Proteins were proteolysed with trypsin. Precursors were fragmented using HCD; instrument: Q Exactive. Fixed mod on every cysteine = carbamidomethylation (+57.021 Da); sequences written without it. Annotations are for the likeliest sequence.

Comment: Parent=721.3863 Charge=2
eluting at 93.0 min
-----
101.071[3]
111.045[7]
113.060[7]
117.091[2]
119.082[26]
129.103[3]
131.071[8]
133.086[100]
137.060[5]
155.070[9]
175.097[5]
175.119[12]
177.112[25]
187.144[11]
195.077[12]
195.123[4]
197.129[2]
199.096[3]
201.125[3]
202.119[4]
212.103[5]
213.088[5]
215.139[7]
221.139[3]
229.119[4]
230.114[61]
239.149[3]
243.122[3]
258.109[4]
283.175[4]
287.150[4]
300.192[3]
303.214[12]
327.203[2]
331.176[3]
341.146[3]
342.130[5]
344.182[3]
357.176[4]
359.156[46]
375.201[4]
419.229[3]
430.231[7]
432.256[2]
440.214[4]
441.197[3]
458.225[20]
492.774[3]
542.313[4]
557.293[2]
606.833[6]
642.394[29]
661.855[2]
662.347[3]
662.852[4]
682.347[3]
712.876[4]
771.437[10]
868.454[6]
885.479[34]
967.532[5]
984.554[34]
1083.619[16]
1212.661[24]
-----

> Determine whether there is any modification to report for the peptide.
None.

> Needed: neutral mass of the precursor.
In daltons, 1440.758, from (m/z − 1.00728) × 2.

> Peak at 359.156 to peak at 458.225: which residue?
The observed gap, 99.069, agrees with the residue mass of valine (V), 99.068.

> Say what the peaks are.
175.119 y1 +R, 303.214 y2 +K, 432.256 y3 +E, 642.394 y5 +PL, 771.437 y6 +E, 885.479 y7 +N, 984.554 y8 +V, 492.774 y8++, 1083.619 y9 +V, 542.313 y9++, 1212.661 y10 +E, 606.833 y10++, 230.114 b2 +TQ, 359.156 b3 +E, 458.225 b4 +V, 557.293 b5 +V, 868.454 y7-NH3, 661.855 y11-H2O++, 662.347 y11-NH3++, 212.103 b2-H2O, 213.088 b2-NH3, 341.146 b3-H2O, 342.130 b3-NH3, 440.214 b4-H2O, 441.197 b4-NH3, 202.119 a2, 430.231 a4, 712.876 precursor-NH3++, 201.125 internal-EV-CO, 229.119 internal-EV, 258.109 internal-QE, 357.176 internal-QEV, 101.071 immonium Q, 662.852 y11-NH3++ 13C

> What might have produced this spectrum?
1. TQEVVNEPLEKR 99%

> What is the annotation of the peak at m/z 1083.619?
Identity of m/z 1083.619: y9 - the last 9 residues (VVNEPLEKR), charge 1+.

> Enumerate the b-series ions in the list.
b2, b3, b4 and b5.

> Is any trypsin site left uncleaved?
n = 1; after K11.